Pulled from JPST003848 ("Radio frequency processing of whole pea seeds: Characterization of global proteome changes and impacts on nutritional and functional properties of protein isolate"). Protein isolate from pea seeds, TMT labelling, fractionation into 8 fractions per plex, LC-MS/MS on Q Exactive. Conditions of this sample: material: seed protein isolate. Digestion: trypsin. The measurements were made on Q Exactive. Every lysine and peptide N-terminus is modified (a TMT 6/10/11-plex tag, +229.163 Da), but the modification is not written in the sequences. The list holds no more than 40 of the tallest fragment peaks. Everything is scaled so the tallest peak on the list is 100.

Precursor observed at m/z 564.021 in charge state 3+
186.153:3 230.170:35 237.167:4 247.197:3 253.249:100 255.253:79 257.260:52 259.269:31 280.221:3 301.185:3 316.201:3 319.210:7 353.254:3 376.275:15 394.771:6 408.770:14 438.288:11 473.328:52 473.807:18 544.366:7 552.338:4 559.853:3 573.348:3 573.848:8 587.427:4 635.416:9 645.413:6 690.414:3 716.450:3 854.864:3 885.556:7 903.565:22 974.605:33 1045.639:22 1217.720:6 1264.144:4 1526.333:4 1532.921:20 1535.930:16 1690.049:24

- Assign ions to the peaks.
  473.328 (y2+), 230.170 (cleaved tag), 974.605 (b5+), 1690.049 (p+), 1045.639 (b6+), 903.565 (b4+), 376.275 (y1+), 408.770 (b3++), 573.848 (b7++), 544.366 (y3+), 885.556 (b4-H2O+), 645.413 (y4+), 1217.720 (b8+), 237.167 (y2++), 587.427 (b1+), 716.450 (y5+)

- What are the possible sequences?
  1. KTQSAATAPK 99%

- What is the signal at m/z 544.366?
  For m/z 544.366, the assignment is y3+: the last 3 residues (APK), charge 1+.

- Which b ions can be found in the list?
  b1, b3, b4, b5, b6, b7 and b8.